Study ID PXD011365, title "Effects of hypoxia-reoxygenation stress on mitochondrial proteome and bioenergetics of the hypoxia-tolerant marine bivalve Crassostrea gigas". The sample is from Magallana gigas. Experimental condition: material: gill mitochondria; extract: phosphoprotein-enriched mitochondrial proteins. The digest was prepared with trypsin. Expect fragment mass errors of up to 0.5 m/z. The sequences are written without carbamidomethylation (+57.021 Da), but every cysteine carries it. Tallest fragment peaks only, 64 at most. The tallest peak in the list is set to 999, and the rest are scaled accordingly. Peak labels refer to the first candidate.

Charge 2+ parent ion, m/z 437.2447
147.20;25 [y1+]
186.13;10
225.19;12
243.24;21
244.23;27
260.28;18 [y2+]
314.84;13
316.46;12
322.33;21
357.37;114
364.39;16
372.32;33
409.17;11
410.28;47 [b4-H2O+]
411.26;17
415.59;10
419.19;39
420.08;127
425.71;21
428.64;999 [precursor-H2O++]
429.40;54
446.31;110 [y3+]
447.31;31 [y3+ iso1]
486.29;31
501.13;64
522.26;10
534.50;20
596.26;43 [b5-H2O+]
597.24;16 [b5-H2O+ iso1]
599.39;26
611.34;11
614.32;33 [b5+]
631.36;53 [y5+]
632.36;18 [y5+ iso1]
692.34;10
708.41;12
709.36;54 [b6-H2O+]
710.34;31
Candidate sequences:
* ELGQWLK - very likely
Modified residues: none
Molecular formula: C41H64N10O11
Precursor mass error: -0.9 ppm
Backbone bonds with an ion: 4 of 6
Neutral mass: 872.475 Da